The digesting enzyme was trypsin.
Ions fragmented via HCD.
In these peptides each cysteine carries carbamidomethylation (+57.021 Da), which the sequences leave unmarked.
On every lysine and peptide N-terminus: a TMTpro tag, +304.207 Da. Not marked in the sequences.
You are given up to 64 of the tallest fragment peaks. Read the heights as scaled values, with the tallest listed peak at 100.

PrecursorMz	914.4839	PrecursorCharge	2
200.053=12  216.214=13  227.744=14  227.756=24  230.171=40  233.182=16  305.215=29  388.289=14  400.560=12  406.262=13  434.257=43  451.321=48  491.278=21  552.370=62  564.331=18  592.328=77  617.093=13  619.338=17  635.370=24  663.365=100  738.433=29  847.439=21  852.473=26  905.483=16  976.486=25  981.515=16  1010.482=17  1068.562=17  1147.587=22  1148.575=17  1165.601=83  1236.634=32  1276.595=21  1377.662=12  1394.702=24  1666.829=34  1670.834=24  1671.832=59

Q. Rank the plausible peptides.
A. EGTAPSENGETK
Conf.: 99%

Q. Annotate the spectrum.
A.
intact tag 305.215
a1 406.262
b1 434.257
y1 451.321
b2 491.278
y2 552.370
a3 564.331
b3 592.328
a4 635.370
b4 663.365
y4 738.433
b6 847.439
y5 852.473
prec-H2O++ 905.483
b7 976.486
y6 981.515
y7 1068.562
y8-H2O 1147.587
y8-NH3 1148.575
y8 1165.601
y9 1236.634
b10 1276.595
b11 1377.662
y11 1394.702

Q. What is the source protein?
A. High mobility group nucleosome-binding domain-containing protein 3 (HMGN3, Q15651), residues 73 to 84.

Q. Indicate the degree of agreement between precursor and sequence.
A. Error in ppm: +1.4 (calculated m/z 914.4826).

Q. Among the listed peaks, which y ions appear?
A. y1, y2, y4, y5, y6, y7, y8, y9 and y11.

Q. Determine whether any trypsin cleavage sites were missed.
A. No.